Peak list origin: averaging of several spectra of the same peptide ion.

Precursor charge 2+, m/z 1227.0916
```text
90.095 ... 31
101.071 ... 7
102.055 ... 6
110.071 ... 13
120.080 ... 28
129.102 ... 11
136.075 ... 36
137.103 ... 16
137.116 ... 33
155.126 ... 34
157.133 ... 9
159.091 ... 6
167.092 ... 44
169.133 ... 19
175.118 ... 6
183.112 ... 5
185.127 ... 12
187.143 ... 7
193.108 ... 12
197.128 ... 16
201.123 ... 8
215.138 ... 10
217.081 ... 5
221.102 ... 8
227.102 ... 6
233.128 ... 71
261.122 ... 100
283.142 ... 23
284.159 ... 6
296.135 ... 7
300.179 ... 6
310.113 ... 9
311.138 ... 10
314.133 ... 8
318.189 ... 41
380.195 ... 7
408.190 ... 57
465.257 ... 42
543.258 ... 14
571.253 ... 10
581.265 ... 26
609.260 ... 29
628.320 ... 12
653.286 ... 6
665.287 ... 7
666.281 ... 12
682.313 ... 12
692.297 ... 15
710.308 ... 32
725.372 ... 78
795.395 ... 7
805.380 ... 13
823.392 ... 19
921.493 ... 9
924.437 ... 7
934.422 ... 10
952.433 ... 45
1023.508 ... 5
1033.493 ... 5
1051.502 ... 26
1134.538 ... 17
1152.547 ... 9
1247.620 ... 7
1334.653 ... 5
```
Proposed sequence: (cm)-AIDDHTLEVTLSEPVPYFYK(cm)
Probability: 0.60
Not ruled out: none of these 0.40
Marked peaks:
* 102.055 = a1
* 215.138 = a2
* 110.071 = H immonium
* 120.080 = F immonium
* 136.075 = Y immonium

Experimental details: Taxonomy: Escherichia coli. Which fragmentation method? HCD.